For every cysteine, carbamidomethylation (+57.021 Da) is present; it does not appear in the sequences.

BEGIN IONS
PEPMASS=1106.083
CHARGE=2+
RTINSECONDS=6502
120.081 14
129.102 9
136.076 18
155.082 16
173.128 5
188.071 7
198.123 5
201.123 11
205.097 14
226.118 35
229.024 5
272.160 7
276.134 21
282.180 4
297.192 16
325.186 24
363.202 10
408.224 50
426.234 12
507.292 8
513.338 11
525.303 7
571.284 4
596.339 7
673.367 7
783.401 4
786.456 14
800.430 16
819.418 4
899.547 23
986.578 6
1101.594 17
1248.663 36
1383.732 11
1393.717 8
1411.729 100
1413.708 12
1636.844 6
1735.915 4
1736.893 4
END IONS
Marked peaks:
205.097 → y1
276.134 → y2
800.430 → y8
513.338 → b5
673.367 → b6
786.456 → b7
899.547 → b8
986.578 → b9
1101.594 → b10
1248.663 → b11
1411.729 → b12
783.401 → b14++
1636.844 → b15
1735.915 → b16
1393.717 → b12-H2O
1383.732 → a12
155.082 → internal PG
173.128 → internal IS-CO
201.123 → internal IS
226.118 → internal PGA
272.160 → internal AVT
325.186 → internal PGAV
426.234 → internal PGAVT
525.303 → internal PGAVTV
120.081 → immonium F
136.076 → immonium Y
Candidates, best first:
1. KATLVCLISDFYPGAVTVAW (0.99)
Share of listed intensity explained: 75% | Bond coverage: 13 of 19 | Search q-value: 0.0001 | Neutral mass: 2210.151 Da | Residues the ladder does not order: K1-V5, P13-G14, T17-V18

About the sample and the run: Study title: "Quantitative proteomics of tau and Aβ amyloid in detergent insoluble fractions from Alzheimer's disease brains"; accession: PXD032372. The sample under study is from Homo sapiens. The proteins were cleaved with Lys-N. Instrument: Orbitrap Eclipse; fragmentation: HCD.